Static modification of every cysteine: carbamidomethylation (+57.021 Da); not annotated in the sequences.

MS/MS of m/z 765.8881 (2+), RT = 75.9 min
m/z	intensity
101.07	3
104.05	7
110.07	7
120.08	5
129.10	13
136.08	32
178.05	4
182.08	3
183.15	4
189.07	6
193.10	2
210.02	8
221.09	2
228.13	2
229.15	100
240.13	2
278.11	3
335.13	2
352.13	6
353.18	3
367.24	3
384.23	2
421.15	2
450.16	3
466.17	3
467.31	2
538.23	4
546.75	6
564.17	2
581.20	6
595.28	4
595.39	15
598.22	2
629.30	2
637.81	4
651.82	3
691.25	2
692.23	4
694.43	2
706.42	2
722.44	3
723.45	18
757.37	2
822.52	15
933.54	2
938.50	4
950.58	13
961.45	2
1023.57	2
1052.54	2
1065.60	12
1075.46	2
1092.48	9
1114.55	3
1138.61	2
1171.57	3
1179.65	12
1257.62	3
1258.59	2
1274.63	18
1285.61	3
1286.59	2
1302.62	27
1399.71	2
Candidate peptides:
* MGYNDQVQRPIPL	confident, 99%
Modified residues: none | Molecular formula: C67H107N19O20S | Theoretical neutral mass: 1529.7660 Da | Error: -2.9 ppm | Intensity explained: 80% | Cleavages seen: 11 of 12 | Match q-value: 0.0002 | Source protein: Mitofusin-2 (MFN2, O95140) | Residues: 567-579 | Taxon: Homo sapiens | Observed mass: 1529.762 Da | Order taken from the database: P12-L13
Ions assigned: [(101.07, "immonium Q"), (104.05, "immonium M"), (136.08, "immonium Y"), (189.07, "b2"), (193.10, "int(GY-CO)"), (221.09, "int(GY)"), (228.13, "int(QV)"), (229.15, "y2"), (278.11, "int(YN)"), (335.13, "int(GYN)"), (352.13, "b3"), (367.24, "int(RPI)"), (384.23, "int(VQR)"), (450.16, "int(GYND)"), (466.17, "b4"), (538.23, "b9-NH3^2+"), (546.75, "b9^2+"), (564.17, "b5-NH3"), (581.20, "b5"), (595.28, "b10^2+"), (595.39, "y5"), (651.82, "b11^2+"), (691.25, "b6-H2O"), (692.23, "b6-NH3"), (706.42, "y6-NH3"), (723.45, "y6"), (757.37, "precursor-NH3^2+"), (822.52, "y7"), (933.54, "y8-NH3"), (950.58, "y8"), (1065.60, "y9"), (1075.46, "b9-NH3"), (1092.48, "b9"), (1179.65, "y10"), (1274.63, "a11"), (1285.61, "b11-NH3"), (1302.62, "b11"), (1399.71, "y12")]

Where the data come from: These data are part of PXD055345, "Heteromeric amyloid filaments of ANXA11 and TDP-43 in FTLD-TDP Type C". The material is from Homo sapiens. Protease for the digest: chymotrypsin. Fragment spectra were generated by HCD and measured on Q Exactive Plus.